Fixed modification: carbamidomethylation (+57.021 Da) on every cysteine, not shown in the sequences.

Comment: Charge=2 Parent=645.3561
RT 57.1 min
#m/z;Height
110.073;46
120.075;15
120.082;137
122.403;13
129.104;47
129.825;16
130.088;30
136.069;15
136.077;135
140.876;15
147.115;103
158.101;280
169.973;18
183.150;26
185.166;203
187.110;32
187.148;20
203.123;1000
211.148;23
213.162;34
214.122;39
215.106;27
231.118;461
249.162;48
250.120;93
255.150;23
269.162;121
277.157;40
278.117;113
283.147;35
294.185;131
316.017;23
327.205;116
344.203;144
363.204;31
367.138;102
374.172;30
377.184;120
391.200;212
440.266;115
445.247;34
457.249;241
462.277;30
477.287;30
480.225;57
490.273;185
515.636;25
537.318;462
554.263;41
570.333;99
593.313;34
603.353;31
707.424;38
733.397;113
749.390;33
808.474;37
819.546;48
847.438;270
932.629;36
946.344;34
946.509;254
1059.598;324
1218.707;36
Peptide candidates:
1) MVLVNYIYFK (0.99)
Theoretical neutral mass: 1288.6890 Da
Precursor mass error: +6.7 ppm
From protein: Kallistatin (SERPINA4, P29622)
Observed mass: 1288.698 Da
Residues whose order the peaks leave open: M1-V2
Assignments:
| m/z | ion |
|---|---|
| 120.082 | imm F |
| 129.104 | y1-H2O |
| 130.088 | y1-NH3 |
| 136.077 | imm Y |
| 147.115 | y1 |
| 185.166 | internal-VL-CO |
| 203.123 | a2 |
| 213.162 | internal-VL |
| 214.122 | internal-VN |
| 231.118 | b2 |
| 250.120 | internal-NY-CO |
| 277.157 | y2-NH3 |
| 278.117 | internal-NY |
| 294.185 | y2 |
| 327.205 | internal-LVN |
| 344.203 | b3 |
| 377.184 | internal-VNY |
| 391.200 | internal-NYI |
| 457.249 | y3 |
| 490.273 | internal-LVNY |
| 554.263 | internal-NYIY |
| 570.333 | y4 |
| 733.397 | y5 |
| 847.438 | y6 |
| 946.509 | y7 |
| 1059.598 | y8 |

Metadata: Taxonomy: Homo sapiens. Fragment ions were generated by HCD.